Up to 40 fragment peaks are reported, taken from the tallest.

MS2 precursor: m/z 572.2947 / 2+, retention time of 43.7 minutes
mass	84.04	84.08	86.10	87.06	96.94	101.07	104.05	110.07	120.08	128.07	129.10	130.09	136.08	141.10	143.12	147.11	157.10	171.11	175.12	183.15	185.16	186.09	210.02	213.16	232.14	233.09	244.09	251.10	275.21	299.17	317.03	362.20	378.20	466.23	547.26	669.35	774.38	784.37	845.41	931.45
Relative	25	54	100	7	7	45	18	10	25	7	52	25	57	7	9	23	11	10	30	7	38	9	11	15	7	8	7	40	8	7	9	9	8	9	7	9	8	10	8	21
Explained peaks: 175.12 -> y1+ | 232.14 -> y2+ | 547.26 -> y4+ | 774.38 -> y6+ | 171.11 -> b2+ | 299.17 -> b3+ | 143.12 -> a2+ | 84.04 -> Imm-E-H2O | 86.10 -> Imm-L/I | 101.07 -> Imm-Q
Candidate: GLQAVQWEGR (99%)
Mods: none
Molecular formula: C50H78N16O15
Calculated mass: 1142.5833 Da
Precursor error: -7.3 ppm
Intensity explained: 32%
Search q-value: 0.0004
Species: Nitrospira moscoviensis

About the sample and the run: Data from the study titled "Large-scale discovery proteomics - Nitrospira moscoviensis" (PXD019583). Source organism: Nitrospira moscoviensis. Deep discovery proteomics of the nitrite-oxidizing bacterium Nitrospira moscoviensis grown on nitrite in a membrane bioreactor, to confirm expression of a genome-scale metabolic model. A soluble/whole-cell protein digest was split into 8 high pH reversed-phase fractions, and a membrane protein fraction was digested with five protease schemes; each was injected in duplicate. Sample details: run type: fraction series; strain: M-1; genome: NZ_CP011801.1; material: cells; medium: NOB mineral salts medium with nitrite; setting: membrane bioreactor, steady state; extract: soluble protein fraction, high pH reversed-phase fractionated; fraction: high pH fraction 3. Digest: trypsin. MS/MS acquired on Q Exactive.